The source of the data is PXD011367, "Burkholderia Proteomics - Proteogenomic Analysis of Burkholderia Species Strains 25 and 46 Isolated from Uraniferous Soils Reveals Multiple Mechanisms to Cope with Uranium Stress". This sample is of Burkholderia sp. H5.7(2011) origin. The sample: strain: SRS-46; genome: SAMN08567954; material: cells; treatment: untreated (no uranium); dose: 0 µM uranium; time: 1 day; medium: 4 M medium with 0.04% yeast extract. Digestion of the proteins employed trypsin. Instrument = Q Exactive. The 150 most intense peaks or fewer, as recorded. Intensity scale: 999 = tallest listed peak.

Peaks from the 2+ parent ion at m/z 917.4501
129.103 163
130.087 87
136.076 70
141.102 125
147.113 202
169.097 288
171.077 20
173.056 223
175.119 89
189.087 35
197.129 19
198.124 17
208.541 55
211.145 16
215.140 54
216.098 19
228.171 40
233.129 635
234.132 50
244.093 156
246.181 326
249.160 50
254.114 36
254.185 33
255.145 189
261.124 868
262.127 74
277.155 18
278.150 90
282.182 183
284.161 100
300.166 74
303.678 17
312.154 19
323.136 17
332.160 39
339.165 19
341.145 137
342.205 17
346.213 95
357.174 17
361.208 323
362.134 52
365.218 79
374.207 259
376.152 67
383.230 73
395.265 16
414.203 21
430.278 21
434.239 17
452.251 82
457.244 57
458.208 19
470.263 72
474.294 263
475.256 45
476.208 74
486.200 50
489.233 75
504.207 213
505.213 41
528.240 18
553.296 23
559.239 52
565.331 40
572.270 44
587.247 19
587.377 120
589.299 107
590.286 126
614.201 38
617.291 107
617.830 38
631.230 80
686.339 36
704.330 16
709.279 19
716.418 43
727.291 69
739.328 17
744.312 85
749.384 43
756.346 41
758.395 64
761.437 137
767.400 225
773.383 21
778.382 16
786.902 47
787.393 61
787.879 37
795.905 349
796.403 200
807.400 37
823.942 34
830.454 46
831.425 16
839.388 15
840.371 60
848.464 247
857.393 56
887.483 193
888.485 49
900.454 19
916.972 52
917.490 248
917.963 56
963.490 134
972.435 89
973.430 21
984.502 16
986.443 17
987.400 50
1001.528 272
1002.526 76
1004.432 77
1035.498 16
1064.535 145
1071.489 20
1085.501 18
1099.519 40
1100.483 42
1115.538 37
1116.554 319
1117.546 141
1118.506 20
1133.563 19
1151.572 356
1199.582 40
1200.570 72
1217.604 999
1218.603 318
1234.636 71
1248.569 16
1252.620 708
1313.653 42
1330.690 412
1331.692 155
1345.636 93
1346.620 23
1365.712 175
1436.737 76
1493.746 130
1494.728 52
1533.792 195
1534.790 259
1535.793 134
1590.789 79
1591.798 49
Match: DGAPYITDNGNEIIDVK
Match probability: 0.99
PTMs: none; Molecular formula: C79H124N20O30; Mass error: +3.5 ppm; Explained intensity: 59%; Observed mass: 1832.886 Da; Order taken from the database: D1-G2
Peaks accounted for: y1 (147.113), y2 (246.181), y3 (361.208), y4 (474.294), y5 (587.377), y6 (716.418), y7 (830.454), y8 (887.483), y9 (1001.528), y10 (1116.554), y11 (1217.604), y12 (1330.690), y13 (1493.746), y14 (1590.789), y14(2+) (795.905), y15(2+) (831.425), b2 (173.056), b3 (244.093), b4 (341.145), b5 (504.207), b6 (617.291), b10 (1004.432), y1-18 (129.103), y1-17 (130.087), y2-18 (228.171), y9-17 (984.502), y10-17 (1099.519), y11-18 (1199.582), y11-17 (1200.570), y12-17 (1313.653), y14-18(2+) (786.902), y14-17(2+) (787.393), b4-18 (323.136), b5-18 (486.200), b10-17 (987.400), a3 (216.098), a6 (589.299), AP-28 internal (141.102), AP internal (169.097), IT-18 internal (197.129), IT internal (215.140), PY-28 internal (233.129), YI-28 internal (249.160), PY internal (261.124), YI internal (277.155), APY internal (332.160), IID internal (342.205), PYI internal (374.207), PYIT internal (475.256), PYITD internal (590.286), PYITDN internal (704.330), Imm-Y (136.076), PY-28 internal M+1 (234.132), PY internal M+1 (262.127), b5 M+1 (505.213), y14(2+) M+1 (796.403), y8 M+1 (888.485), y9 M+1 (1002.526), y11 M+1 (1218.603), y12 M+1 (1331.692), y14 M+1 (1591.798)
Likely also present: STLPAITSTDSPAYAALR, 2+, precursor 917.98. Ions: y1 (175.119), b2 (189.087), y4 (430.278), b5 (470.263), y8 (848.464), y9 (963.490), y10 (1064.535), y11 (1151.572), y12 (1252.620), y14 (1436.737), y15 (1533.792)